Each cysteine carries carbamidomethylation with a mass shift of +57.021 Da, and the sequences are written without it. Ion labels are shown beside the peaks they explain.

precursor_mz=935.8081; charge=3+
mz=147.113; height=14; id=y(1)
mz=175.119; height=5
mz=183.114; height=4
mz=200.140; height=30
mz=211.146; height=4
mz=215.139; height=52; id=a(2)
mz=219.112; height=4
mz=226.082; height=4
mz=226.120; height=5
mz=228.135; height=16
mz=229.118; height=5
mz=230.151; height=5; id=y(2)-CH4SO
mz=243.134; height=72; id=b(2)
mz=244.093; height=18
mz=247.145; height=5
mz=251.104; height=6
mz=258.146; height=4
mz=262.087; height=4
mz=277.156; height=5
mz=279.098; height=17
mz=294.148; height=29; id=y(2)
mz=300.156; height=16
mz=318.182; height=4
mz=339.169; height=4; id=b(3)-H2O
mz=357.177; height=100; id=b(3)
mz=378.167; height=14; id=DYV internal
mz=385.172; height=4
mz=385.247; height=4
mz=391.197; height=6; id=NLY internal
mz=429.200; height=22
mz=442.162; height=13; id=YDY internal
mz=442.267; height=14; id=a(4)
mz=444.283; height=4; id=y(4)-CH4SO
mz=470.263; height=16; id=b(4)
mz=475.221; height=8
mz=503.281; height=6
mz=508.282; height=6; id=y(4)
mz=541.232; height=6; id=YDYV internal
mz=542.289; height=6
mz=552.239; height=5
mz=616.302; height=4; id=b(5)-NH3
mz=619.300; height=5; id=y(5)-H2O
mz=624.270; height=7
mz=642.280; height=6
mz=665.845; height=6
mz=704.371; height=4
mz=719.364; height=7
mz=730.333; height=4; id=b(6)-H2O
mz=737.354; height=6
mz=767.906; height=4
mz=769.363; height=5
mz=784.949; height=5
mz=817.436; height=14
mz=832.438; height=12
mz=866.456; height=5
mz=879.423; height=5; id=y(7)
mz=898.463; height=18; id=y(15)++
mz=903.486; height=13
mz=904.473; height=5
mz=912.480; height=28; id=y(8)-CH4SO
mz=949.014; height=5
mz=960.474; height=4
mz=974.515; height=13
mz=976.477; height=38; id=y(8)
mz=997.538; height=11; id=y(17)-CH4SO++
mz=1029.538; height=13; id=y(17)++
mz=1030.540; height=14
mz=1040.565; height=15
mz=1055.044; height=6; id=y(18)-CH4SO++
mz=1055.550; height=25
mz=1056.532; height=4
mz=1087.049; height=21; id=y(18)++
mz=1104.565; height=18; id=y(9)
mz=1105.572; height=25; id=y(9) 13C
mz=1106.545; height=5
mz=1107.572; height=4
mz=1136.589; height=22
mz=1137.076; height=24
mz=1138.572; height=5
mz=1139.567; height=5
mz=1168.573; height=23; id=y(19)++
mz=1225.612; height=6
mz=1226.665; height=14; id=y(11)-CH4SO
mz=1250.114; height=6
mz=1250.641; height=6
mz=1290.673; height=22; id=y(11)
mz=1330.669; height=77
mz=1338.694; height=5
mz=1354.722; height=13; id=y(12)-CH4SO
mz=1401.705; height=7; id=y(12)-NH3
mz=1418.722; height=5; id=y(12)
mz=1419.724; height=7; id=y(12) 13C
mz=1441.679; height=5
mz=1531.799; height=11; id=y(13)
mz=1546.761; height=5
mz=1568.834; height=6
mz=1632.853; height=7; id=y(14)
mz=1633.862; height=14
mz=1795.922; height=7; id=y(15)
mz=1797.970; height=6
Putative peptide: IENLYDYVYTLQSVKPNQETIM(+15.99)K [0.99]
Modified residues: oxidation on M22; Chemical formula: C126H197N29O41S; Calculated monoisotopic mass: 2804.3942 Da; Cleavages seen: 16 of 22; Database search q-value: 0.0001; Protein: Biopolymer transporter Tol (B9G79_08875, A0A1Z3N8A5); Location: 934-956; Precursor neutral mass: 2804.402 Da; Order not shown by the fragments: I1-E2, Y7-V8, S13-V14, N17-E19, T20-I21

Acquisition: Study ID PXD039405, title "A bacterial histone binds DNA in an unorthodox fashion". The sample: organism: Bdellovibrio bacteriovorus; material: cells; extract: whole cell extract; method: Q Exactive, HCD, 120 min gradient. enzyme=trypsin. These are HCD spectra.